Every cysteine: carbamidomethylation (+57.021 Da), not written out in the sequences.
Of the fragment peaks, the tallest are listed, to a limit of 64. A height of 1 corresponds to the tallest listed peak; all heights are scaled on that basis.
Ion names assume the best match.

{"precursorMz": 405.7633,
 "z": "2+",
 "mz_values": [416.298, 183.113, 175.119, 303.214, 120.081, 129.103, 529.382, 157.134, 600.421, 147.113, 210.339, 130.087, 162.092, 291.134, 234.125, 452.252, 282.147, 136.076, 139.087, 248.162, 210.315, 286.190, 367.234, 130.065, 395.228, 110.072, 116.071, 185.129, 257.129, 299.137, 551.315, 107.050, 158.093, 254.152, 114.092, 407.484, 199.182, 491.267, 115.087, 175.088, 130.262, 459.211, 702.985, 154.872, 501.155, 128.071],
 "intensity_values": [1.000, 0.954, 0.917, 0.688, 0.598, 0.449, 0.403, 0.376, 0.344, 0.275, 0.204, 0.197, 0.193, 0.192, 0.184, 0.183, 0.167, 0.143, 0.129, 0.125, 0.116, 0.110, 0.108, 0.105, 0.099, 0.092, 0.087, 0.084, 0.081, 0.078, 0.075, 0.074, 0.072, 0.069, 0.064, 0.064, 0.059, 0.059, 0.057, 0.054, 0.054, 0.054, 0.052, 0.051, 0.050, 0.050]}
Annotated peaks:
y1 +R: 175.119
y2 +K: 303.214
y3 +I: 416.298
y4 +L: 529.382
y5 +A: 600.421
b3 +[Gln->pyro-Glu]-QVA: 282.147
b4 +L: 395.228
y1-17: 158.093
y2-17: 286.190
a2: 183.113
a3: 254.152
a4: 367.234
internal AL-28: 157.134
internal AL: 185.129
Putative peptide: [Gln->pyro-Glu]-QVALIKR
Assignment confidence: 0.99
Runners-up: nothing close
Theoretical neutral mass: 809.5123 Da
Explained intensity: 56%
Backbone bonds with an ion: 5 of 6
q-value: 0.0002
Protein: ABC transporter substrate-binding protein (H16_A1399, Q0KBT6)
Precursor neutral mass: 809.512 Da

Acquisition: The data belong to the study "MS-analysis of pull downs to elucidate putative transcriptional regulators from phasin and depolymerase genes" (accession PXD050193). The sample is from Cupriavidus necator H16. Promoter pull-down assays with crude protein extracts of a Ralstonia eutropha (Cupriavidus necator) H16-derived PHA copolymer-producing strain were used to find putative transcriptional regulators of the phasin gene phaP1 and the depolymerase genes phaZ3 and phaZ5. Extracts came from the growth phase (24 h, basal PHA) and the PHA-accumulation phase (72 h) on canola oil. Sample conditions: strain: Re2058/pCB113 (derived from H16); material: promoter pull-down eluate from crude protein extract; medium: mineral salts medium with canola oil and urea; treatment: promoter DNA pull-down. Digestion was done with trypsin. Tandem mass spectra were obtained on Q Exactive HF. Where isotope peaks gave a fragment's charge, it was converted to its singly charged m/z.